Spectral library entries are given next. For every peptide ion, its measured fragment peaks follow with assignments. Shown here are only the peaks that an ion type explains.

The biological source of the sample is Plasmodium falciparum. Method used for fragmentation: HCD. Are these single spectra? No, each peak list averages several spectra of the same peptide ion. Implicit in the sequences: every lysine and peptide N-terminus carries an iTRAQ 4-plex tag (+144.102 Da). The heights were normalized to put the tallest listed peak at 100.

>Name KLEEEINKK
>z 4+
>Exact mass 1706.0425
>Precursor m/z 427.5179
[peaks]
145.11 [35.13] (whole tag)
209.16 [19.49] (b1^2)
265.70 [10.96] (b2^2)
291.22 [100.00] (y1)
330.22 [35.51] (b3^2)
339.23 [16.21] (y3^2)
394.74 [32.41] (b4^2)
395.77 [41.04] (y4^2)
417.31 [8.66] (b1)
423.02 [27.59] (precursor-18^4)
423.27 [19.07] (precursor-17^4)
451.29 [22.64] (y5-18^2)
459.26 [43.50] (b5^2)
460.30 [30.65] (y5^2)
515.81 [34.71] (b6^2)
524.82 [47.49] (y6^2)
563.41 [11.53] (y2)
580.33 [22.45] (y7-18^2)
589.34 [26.68] (y7^2)
645.88 [28.04] (y8^2)
659.44 [10.31] (b3)
677.46 [15.79] (y3)
788.48 [7.44] (b4)
790.54 [6.57] (y4)
917.52 [8.57] (b5)
Certainty: 99%

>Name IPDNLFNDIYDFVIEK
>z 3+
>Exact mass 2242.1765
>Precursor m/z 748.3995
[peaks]
136.08 [59.91] (Imm-Y)
145.11 [16.15] (whole tag)
201.12 [12.18] (DI-28 internal)
215.14 [10.39] (IE-28 internal)
228.13 [8.49] (NL internal)
229.12 [7.81] (DI internal)
230.08 [14.05] (DN internal)
235.11 [10.14] (DF-28 internal)
243.13 [10.67] (IE internal)
258.19 [15.50] (b1)
262.12 [11.93] (FN internal)
263.10 [12.36] (DF internal)
279.10 [15.08] (YD internal)
291.22 [85.21] (y1)
327.13 [13.44] (PDN internal)
343.16 [7.43] (DNL internal)
377.15 [20.21] (FND internal)
402.25 [24.01] (y2-18)
420.26 [66.26] (y2)
426.17 [11.96] (YDF internal)
440.21 [13.07] (PDNL internal)
470.27 [15.88] (b3)
533.34 [100.00] (y3)
584.32 [39.94] (b4)
632.41 [39.82] (y4)
669.41 [10.68] (a5)
697.40 [79.25] (b5)
779.48 [30.74] (y5)
844.47 [25.76] (b6)
894.51 [28.78] (y6)
958.52 [9.56] (b7)
1057.58 [30.27] (y7)
1073.54 [70.21] (b8)
1186.63 [14.53] (b9)
1464.72 [8.49] (b11)
Certainty: 99%

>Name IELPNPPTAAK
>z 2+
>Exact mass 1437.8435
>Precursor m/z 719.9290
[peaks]
145.11 [28.37] (whole tag)
184.11 [2.76] (PN-28 internal)
212.10 [11.39] (PN internal)
230.20 [7.42] (a1)
258.19 [12.78] (b1)
278.15 [2.09] (PPT-18 internal)
291.22 [32.89] (y1)
296.16 [3.44] (PPT internal)
309.16 [1.87] (PNP internal)
316.20 [2.18] (y5^2)
359.24 [6.22] (a2)
362.25 [16.75] (y2)
364.72 [8.63] (y6^2)
367.20 [4.50] (PPTA internal)
387.24 [47.73] (b2)
433.29 [11.53] (y3)
438.24 [5.58] (PPTAA internal)
472.33 [13.06] (a3)
500.32 [43.87] (b3)
516.33 [2.31] (y4-18)
534.34 [6.51] (y4)
578.29 [1.81] (PNPPTA internal)
613.38 [2.13] (y5-18)
631.39 [23.88] (y5)
683.42 [1.60] (a5)
710.43 [7.20] (y6-18)
711.42 [10.46] (b5)
728.44 [100.00] (y6)
825.46 [2.35] (y7-17)
842.49 [6.38] (y7)
922.52 [2.42] (y8-17)
939.54 [26.90] (y8)
1052.62 [2.47] (y9)
Certainty: 99%

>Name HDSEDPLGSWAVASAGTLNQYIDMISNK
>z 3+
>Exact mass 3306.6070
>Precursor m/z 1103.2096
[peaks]
136.08 [4.92] (Imm-Y)
145.11 [15.37] (whole tag)
159.08 [6.63] (AS internal)
159.09 [84.18] (Imm-W)
171.11 [5.51] (LG internal)
243.11 [11.74] (NQ internal)
258.12 [6.48] (WA internal)
268.16 [3.94] (PLG internal)
274.12 [4.75] (SW internal)
282.17 [6.95] (b1)
291.21 [34.84] (y1)
364.65 [6.55] (b5^2)
388.23 [5.33] (y2-17)
392.18 [5.52] (YID internal)
397.19 [13.94] (b2)
405.26 [23.80] (y2)
406.17 [6.74] (NQY internal)
413.18 [19.85] (b6^2)
469.72 [6.37] (b7^2)
474.28 [4.70] (y3-18)
484.23 [4.78] (b3)
492.29 [72.31] (y3)
498.23 [14.15] (b8^2)
532.74 [19.10] (b9-18^2)
541.75 [9.53] (b9^2)
605.37 [20.02] (y4)
613.27 [13.16] (b4)
625.78 [18.59] (b10-18^2)
634.79 [6.62] (b10^2)
661.30 [18.31] (b11-18^2)
670.30 [17.35] (b11^2)
710.28 [7.44] (b5-18)
719.84 [4.69] (b12^2)
728.30 [100.00] (b5)
736.41 [24.93] (y5)
825.35 [7.00] (b6)
851.44 [24.15] (y6)
910.44 [4.74] (a7)
938.43 [14.78] (b7)
964.52 [13.06] (y7)
995.45 [11.11] (b8)
1064.47 [28.34] (b9-18)
1082.48 [12.89] (b9)
1127.58 [8.00] (y8)
1339.60 [6.69] (b11)
1369.69 [3.88] (y10)
Certainty: 99%

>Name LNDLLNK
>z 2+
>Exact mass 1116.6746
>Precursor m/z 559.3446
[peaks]
145.11 [35.33] (whole tag)
258.19 [6.76] (b1)
274.19 [91.13] (y1-17)
291.21 [84.22] (y1)
372.24 [6.54] (b2)
388.23 [17.83] (y2-17)
405.26 [47.33] (y2)
487.26 [100.00] (b3)
501.32 [8.33] (y3-17)
518.34 [52.52] (y3)
550.84 [17.40] (precursor-17^2)
631.43 [47.41] (y4)
728.45 [7.77] (y5-18)
746.45 [10.61] (y5)
843.47 [53.64] (y6-17)
860.49 [39.33] (y6)
Certainty: 99%

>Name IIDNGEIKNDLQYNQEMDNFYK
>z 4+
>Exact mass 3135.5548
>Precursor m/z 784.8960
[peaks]
136.08 [59.03] (Imm-Y)
145.11 [49.17] (whole tag)
230.08 [10.20] (DN internal)
230.20 [11.41] (a1)
243.11 [6.43] (NQ internal)
258.11 [6.25] (QE internal)
258.19 [24.45] (b1)
278.11 [7.92] (YN internal)
291.21 [100.00] (y1)
371.28 [10.54] (b2)
389.15 [4.67] (QEM internal)
454.28 [53.81] (y2)
486.30 [24.61] (b3)
502.27 [7.28] (KND internal)
572.35 [3.98] (a4)
586.35 [8.28] (b8^2)
600.35 [7.32] (b4)
601.35 [16.89] (y3)
615.36 [7.09] (IKND internal)
643.37 [4.90] (b9^2)
657.37 [7.53] (b5)
692.37 [5.91] (b10-17^2)
700.89 [45.65] (b10^2)
715.39 [12.74] (y4)
757.43 [14.86] (b11^2)
812.95 [3.59] (b12-17^2)
821.46 [17.14] (b12^2)
830.42 [9.34] (y5)
961.45 [7.82] (y6)
Certainty: 99%